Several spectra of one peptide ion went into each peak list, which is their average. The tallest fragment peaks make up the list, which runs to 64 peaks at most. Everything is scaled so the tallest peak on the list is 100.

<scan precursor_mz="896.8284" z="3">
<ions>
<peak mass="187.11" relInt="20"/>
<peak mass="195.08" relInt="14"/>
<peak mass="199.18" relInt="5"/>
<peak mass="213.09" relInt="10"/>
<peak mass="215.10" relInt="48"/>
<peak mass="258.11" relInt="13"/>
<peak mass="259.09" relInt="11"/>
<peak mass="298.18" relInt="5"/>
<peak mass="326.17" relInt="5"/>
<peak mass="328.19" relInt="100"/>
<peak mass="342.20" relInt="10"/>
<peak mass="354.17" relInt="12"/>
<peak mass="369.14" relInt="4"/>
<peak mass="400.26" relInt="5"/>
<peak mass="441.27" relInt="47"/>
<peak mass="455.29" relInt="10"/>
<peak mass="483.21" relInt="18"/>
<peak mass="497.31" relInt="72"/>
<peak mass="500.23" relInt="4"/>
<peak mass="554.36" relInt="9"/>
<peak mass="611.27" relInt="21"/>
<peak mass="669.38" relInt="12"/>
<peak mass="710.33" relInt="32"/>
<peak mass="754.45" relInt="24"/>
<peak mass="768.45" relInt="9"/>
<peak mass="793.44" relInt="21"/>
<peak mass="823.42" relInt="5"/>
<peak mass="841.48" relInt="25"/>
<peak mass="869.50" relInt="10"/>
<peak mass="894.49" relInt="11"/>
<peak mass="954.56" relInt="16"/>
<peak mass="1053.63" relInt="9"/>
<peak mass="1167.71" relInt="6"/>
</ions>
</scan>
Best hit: Q[Gln->pyro-Glu]LEEQVLEIESGAILVISGSLPPGVK - 90%
Formula: C121H202N28O40 | Matched intensity: 39% | Bonds covered: 10 of 25 | Organism: Escherichia coli | Order not fixed by the main ion series: Q1-E3, V6-L7, E8-L15, G19-L21, P23-K26
Fragment matches: y5 497.31 | y9 841.48 | y8 754.45 | b5 611.27 | b4 483.21 | y10 954.56 | b3 354.17 | int VLE 342.20 | int VLEI 455.29 | y11 1053.63 | b7 823.42 | a3 326.17 | y4 400.26 | int SLP 298.18 | int LEEQ 500.23

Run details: Sample from Escherichia coli. Fragmented by HCD.